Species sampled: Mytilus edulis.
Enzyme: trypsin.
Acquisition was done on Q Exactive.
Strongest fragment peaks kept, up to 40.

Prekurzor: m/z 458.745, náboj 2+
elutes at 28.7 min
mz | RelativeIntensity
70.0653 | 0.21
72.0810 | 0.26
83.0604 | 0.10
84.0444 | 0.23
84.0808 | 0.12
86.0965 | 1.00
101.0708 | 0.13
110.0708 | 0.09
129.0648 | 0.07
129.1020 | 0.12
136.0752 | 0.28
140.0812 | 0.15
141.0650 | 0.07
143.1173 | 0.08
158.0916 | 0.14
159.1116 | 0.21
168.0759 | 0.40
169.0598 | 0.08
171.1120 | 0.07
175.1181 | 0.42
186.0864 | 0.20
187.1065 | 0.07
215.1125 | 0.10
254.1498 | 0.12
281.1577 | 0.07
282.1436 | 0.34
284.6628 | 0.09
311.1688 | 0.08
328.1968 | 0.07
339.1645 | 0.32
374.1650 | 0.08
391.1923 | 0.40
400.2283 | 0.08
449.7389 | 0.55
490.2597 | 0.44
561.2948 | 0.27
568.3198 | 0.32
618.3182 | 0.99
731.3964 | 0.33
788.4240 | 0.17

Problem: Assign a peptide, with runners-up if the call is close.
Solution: QGLGAVSER
ID confidence: 99%
Not ruled out: nothing close

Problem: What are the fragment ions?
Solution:
mz,ion
72.0810,Imm-V
84.0444,Imm-E-H2O
86.0965,Imm-L/I
101.0708,a1
129.0648,int GA
143.1173,int GL-CO
158.0916,a2
159.1116,int VS-CO
168.0759,b2-H2O
169.0598,b2-NH3
171.1120,int GL
175.1181,y1
186.0864,b2
187.1065,int VS
282.1436,b3-NH3
339.1645,b4-NH3
374.1650,y3-NH3
391.1923,y3
449.7389,prec-H2O²⁺
490.2597,y4
561.2948,y5
618.3182,y6
731.3964,y7
788.4240,y8